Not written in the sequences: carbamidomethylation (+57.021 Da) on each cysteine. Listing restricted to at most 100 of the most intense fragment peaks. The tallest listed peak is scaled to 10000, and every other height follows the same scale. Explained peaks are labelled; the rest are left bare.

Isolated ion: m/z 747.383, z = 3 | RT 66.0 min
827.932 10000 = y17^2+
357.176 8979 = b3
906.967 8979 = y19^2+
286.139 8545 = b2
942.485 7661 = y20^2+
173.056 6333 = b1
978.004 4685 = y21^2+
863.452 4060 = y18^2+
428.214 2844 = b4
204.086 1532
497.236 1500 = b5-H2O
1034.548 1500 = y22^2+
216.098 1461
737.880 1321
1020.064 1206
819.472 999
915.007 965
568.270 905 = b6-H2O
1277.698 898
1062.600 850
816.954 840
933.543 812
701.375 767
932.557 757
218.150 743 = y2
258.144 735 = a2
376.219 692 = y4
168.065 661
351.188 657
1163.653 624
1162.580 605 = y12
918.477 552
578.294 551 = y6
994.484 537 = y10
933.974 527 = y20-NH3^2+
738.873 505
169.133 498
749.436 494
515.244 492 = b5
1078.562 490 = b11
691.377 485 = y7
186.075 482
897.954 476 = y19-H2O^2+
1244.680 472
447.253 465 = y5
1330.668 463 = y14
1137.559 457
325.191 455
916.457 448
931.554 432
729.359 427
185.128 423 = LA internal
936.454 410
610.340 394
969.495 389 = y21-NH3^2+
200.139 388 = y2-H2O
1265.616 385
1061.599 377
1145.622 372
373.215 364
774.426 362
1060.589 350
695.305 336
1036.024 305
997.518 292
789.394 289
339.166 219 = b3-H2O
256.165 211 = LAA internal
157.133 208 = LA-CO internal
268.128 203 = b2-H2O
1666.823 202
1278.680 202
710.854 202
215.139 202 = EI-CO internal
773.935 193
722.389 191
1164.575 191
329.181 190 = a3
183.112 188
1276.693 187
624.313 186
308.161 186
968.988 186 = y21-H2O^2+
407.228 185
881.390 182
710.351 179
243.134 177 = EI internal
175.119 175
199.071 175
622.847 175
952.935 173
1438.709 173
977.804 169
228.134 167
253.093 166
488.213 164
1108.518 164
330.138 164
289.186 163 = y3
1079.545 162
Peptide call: [Carbamyl]-ELAASAPARPAPASSEIMASAAK [high]
Monoisotopic mass: 2239.1267 Da | Protein: E3 ubiquitin-protein ligase Topors (TOPORS, Q9NS56) | Organism: Homo sapiens | Order taken from the database: P7-R9, P10-A11, P12-A13, S14-E16, A22-K23

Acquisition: Biological source: Homo sapiens. Sample conditions: strain: U2OS; treatment: untreated; time: 0 h; extract: His10-SUMO-2 conjugate purification (denaturing). Proteolysis: trypsin. Fragmentation = HCD.